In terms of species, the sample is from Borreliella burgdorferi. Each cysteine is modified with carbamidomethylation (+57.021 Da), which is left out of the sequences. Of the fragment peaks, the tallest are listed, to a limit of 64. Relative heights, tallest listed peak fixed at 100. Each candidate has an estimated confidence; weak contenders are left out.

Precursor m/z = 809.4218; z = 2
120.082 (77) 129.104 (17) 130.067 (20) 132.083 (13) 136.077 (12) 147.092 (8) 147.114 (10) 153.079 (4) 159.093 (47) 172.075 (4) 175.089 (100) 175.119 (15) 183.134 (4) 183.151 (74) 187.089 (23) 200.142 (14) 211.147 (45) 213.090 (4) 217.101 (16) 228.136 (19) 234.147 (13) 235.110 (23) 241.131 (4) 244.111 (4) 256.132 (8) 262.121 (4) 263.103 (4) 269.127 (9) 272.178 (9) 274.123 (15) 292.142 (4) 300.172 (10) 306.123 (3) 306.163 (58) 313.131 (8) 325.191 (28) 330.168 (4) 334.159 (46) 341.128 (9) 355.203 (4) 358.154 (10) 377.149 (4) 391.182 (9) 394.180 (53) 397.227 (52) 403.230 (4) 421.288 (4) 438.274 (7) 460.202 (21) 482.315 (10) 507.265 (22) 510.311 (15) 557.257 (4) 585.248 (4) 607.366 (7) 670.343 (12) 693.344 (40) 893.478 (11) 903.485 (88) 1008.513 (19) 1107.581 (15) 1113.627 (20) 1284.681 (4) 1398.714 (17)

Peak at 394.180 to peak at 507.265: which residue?
Observed 113.085, residue mass 113.084, matched to leucine or isoleucine (L/I).

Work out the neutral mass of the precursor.
It is 1616.829 Da, since (m/z − 1.00728) × 2 gives that value.

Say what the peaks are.
120.082 → immonium F
129.104 → y1-H2O
147.114 → y1
159.093 → immonium W
234.147 → y2
269.127 → int. GNP
306.163 → a2
325.191 → int. NPI
334.159 → b2
358.154 → int. WGN
377.149 → y3-NH3
391.182 → b3
394.180 → y3
397.227 → int. PIW
421.288 → int. PIPI
460.202 → int. WIC
507.265 → y4
510.311 → int. IPIW
585.248 → b5-NH3
607.366 → int. PIPIW
670.343 → int. PIWIC
693.344 → y5
903.485 → y7
1113.627 → y9
1284.681 → y11

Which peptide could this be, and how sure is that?
FWGNPIPIWICSK
Certainty: almost certain

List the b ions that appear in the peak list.
b2 and b3.